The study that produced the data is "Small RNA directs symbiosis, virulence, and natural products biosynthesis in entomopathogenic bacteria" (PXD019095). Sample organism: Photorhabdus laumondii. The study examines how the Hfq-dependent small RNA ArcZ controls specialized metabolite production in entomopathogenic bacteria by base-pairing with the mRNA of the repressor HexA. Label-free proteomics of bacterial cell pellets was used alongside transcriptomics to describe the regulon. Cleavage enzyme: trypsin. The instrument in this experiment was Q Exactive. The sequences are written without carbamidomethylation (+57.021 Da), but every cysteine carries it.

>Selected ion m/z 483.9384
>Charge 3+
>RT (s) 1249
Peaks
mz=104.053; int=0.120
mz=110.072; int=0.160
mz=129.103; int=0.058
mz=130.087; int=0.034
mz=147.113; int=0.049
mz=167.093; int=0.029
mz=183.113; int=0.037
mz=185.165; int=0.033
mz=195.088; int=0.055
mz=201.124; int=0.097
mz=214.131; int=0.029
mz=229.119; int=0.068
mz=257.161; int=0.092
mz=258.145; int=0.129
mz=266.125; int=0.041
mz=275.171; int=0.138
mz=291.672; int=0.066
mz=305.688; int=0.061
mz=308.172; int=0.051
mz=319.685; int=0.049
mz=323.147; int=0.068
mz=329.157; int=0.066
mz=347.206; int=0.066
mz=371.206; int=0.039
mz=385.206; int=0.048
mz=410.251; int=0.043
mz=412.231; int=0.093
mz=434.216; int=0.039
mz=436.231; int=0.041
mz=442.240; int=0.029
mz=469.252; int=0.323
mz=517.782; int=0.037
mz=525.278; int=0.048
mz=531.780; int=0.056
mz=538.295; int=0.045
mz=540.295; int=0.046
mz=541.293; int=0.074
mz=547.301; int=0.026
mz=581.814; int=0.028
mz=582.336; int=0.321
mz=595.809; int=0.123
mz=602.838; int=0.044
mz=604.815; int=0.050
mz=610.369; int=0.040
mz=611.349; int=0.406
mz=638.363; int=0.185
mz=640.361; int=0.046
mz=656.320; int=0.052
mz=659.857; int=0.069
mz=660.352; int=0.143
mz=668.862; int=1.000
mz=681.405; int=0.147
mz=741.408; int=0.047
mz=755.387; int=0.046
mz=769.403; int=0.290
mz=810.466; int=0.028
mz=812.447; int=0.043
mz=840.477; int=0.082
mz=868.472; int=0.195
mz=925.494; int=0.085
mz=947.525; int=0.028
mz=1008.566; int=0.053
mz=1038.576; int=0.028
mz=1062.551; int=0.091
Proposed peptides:
* IDGRPVMVIGHQK: 99%
Chemical formula: C63H108N20O17S | Bonds covered: 10 of 12 | From protein: Acetyl-coenzyme A carboxylase carboxyl transferase subunit alpha (accA, Q7N8N1) | Position in protein: 108-120 | Organism: Photorhabdus laumondii | Measured neutral mass: 1448.793 Da | Residues the ladder does not order: G3-R4, P5-V6
Peak labels:
104.053,imm M
110.072,imm H
129.103,y1-H2O
130.087,y1-NH3
147.113,y1
167.093,int. GH-CO
195.088,int. GH
201.124,a2
214.131,int. GR
229.119,b2
257.161,y2-H2O
258.145,a3
266.125,int. HQ
275.171,y2
291.672,y5^2
308.172,int. IGH
319.685,b6^2
323.147,int. GHQ
329.157,int. DGR
385.206,b7^2
410.251,int. GRPV
412.231,y3
436.231,int. IGHQ
442.240,b4
469.252,y4
582.336,y5
602.838,y11-NH3^2
610.369,a6
611.349,y11^2
638.363,b6
659.857,y12-H2O^2
660.352,y12-NH3^2
668.862,y12^2
681.405,y6
741.408,a7
769.403,b7
812.447,y7
840.477,a8
868.472,b8
1008.566,y9
1038.576,b10